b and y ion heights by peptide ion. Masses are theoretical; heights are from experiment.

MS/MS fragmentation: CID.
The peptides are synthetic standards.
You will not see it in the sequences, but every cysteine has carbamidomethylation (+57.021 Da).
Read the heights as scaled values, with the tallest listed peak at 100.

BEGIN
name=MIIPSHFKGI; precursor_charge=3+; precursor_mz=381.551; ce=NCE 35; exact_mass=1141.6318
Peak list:
132.102 : 1% = y1
159.113 : 1% = y3 2+
189.123 : 1% = y2
245.132 : 10% = b2
301.176 : 1% = y5 2+
317.218 : 1% = y3
340.183 : 1% = b6 2+
344.692 : 1% = y6 2+
358.216 : 1% = b3
393.219 : 16% = y7 2+
449.761 : 100% = y8 2+
455.269 : 1% = b4
464.287 : 1% = y4
477.765 : 1% = b8 2+
506.276 : 40% = b9 2+
506.303 : 40% = y9 2+
542.301 : 1% = b5
601.346 : 1% = y5
679.360 : 1% = b6
688.378 : 1% = y6
785.430 : 5% = y7
826.428 : 1% = b7
898.515 : 1% = y8
END

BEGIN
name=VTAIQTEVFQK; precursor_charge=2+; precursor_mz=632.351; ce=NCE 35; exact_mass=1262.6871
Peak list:
201.123 : 7% = b2
272.160 : 11% = b3
275.171 : 9% = y2
376.203 : 1% = y6 2+
385.245 : 25% = b4
422.240 : 61% = y3
440.232 : 6% = y7 2+
496.774 : 5% = y8 2+
513.303 : 20% = b5
521.308 : 26% = y4
532.293 : 25% = y9 2+
582.817 : 16% = y10 2+
614.351 : 40% = b6
650.351 : 22% = y5
743.393 : 14% = b7
751.398 : 66% = y6
842.462 : 30% = b8
879.457 : 100% = y7
989.530 : 15% = b9
992.541 : 32% = y8
1063.578 : 57% = y9
1117.589 : 22% = b10
1164.626 : 2% = y10
END

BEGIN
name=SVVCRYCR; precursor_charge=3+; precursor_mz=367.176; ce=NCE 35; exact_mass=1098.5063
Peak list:
175.119 : 2% = y1
187.108 : 9% = b2
286.176 : 1% = b3
301.658 : 1% = b5 2+
327.661 : 1% = y4 2+
335.150 : 1% = y2
383.189 : 1% = b6 2+
407.676 : 5% = y5 2+
446.207 : 1% = b4
457.210 : 100% = y6 2+
463.205 : 1% = b7 2+
498.213 : 1% = y3
506.744 : 1% = y7 2+
654.314 : 10% = y4
END

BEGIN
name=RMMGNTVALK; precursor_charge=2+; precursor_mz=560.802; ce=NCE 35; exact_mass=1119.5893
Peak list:
260.197 : 19% = y2
266.179 : 1% = y5 2+
288.149 : 1% = b2
323.200 : 2% = y6 2+
331.234 : 22% = y3
346.154 : 5% = b6 2+
395.689 : 16% = b7 2+
417.231 : 1% = y8 2+
419.189 : 2% = b3
430.302 : 6% = y4
431.207 : 12% = b8 2+
476.211 : 2% = b4
487.749 : 4% = b9 2+
531.350 : 6% = y5
590.254 : 4% = b5
645.393 : 1% = y6
691.301 : 24% = b6
702.414 : 3% = y7
790.370 : 42% = b7
833.455 : 9% = y8
861.407 : 100% = b8
964.495 : 7% = y9
974.491 : 83% = b9
END

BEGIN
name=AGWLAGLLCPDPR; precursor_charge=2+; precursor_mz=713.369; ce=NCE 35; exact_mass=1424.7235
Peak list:
272.172 : 56% = y2
315.145 : 7% = b3
387.199 : 1% = y3
428.229 : 10% = b4
464.239 : 1% = y8 2+
484.251 : 45% = y4
499.266 : 24% = b5
556.288 : 13% = b6
556.300 : 13% = y10 2+
644.282 : 100% = y5
649.340 : 4% = y11 2+
669.372 : 37% = b7
757.366 : 47% = y6
782.456 : 76% = b8
870.450 : 9% = y7
927.472 : 56% = y8
942.487 : 61% = b9
998.509 : 25% = y9
1039.539 : 2% = b10
1111.593 : 3% = y10
1154.566 : 64% = b11
1251.619 : 1% = b12
1297.672 : 1% = y11
END

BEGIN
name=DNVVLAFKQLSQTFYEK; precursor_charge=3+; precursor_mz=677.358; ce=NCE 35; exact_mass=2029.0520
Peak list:
230.077 : 12% = b2
276.155 : 2% = y2
329.146 : 16% = b3
344.171 : 1% = y5 2+
408.200 : 1% = y6 2+
428.214 : 10% = b4
439.219 : 4% = y3
444.253 : 1% = b8 2+
508.258 : 6% = y8 2+
508.282 : 6% = b9 2+
541.298 : 14% = b5
564.824 : 8% = b10 2+
572.288 : 4% = y9 2+
586.287 : 9% = y4
608.340 : 17% = b11 2+
612.335 : 9% = b6
636.335 : 7% = y10 2+
687.335 : 9% = y5
709.869 : 22% = y11 2+
722.893 : 10% = b13 2+
745.388 : 38% = y12 2+
759.404 : 4% = b7
796.428 : 2% = b14 2+
801.930 : 82% = y13 2+
815.393 : 13% = y6
851.464 : 100% = y14 2+
877.959 : 4% = b15 2+
887.499 : 2% = b8
900.998 : 47% = y15 2+
902.425 : 31% = y7
942.481 : 2% = b16 2+
1015.509 : 10% = y8
1015.557 : 10% = b9
1128.641 : 3% = b10
1143.568 : 1% = y9
1215.673 : 1% = b11
1343.732 : 1% = b12
END

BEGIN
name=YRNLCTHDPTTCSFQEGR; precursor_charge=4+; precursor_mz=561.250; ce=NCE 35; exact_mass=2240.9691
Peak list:
175.119 : 5% = y1
181.095 : 1% = y3 2+
232.140 : 9% = y2
245.124 : 9% = y4 2+
274.153 : 2% = b4 2+
318.659 : 19% = y5 2+
320.172 : 1% = b2
354.159 : 5% = b8 3+
354.168 : 5% = b5 2+
361.183 : 40% = y3
362.175 : 15% = y6 2+
386.510 : 5% = b9 3+
404.692 : 4% = b6 2+
420.193 : 3% = b10 3+
434.215 : 4% = b3
442.190 : 30% = y7 2+
453.875 : 11% = b11 3+
473.222 : 6% = b7 2+
478.874 : 5% = y12 3+
489.242 : 100% = y4
492.714 : 9% = y8 2+
507.219 : 13% = b12 3+
512.556 : 9% = y13 3+
530.735 : 33% = b8 2+
536.229 : 21% = b13 3+
543.238 : 51% = y9 2+
547.299 : 7% = b4
579.261 : 35% = b9 2+
585.252 : 18% = b14 3+
603.595 : 3% = y15 3+
629.785 : 19% = b10 2+
636.310 : 26% = y5
641.609 : 3% = y16 3+
649.278 : 3% = y11 2+
680.309 : 33% = b11 2+
689.960 : 7% = b17 3+
693.643 : 2% = y17 3+
707.329 : 6% = b5
717.807 : 2% = y12 2+
723.342 : 38% = y6
760.324 : 42% = b12 2+
768.331 : 3% = y13 2+
803.840 : 77% = b13 2+
808.377 : 2% = b6
848.346 : 7% = y14 2+
877.375 : 17% = b14 2+
883.373 : 5% = y7
945.436 : 1% = b7
984.420 : 1% = y8
1034.436 : 1% = b17 2+
1039.960 : 1% = y17 2+
1060.463 : 1% = b8
1157.516 : 1% = b9
1258.563 : 1% = b10
END